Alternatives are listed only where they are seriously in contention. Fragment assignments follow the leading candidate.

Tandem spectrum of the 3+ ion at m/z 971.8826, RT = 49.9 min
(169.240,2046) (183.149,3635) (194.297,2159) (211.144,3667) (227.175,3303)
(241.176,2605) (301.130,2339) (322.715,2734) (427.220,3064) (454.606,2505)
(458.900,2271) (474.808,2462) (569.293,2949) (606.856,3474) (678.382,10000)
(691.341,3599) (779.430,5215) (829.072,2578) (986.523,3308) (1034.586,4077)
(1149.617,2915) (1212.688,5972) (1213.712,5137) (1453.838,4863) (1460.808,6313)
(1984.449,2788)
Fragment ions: 678.382: y6, 779.430: y7, 1034.586: y10, 1149.617: y11, 1460.808: y14, 227.175: b2, 1212.688: b11, 606.856: b11^2, 1453.838: b14, 183.149: PI-CO internal, 211.144: PI internal, 427.220: PLTD internal, 569.293: PLTDAA internal, 691.341: PIHDLD internal
Leading candidate: LLVPIHDLDPVVAAPLTDAALTPYSAIK
Estimated confidence: 90%
Alternatives: n/a
PTMs: none; Error: -0.1 ppm; Explained intensity: 66%; Organism: Flavobacterium johnsoniae

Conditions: Source organism: Flavobacterium johnsoniae UW101. Proteins were digested with trypsin. Data were collected on Orbitrap Fusion Lumos.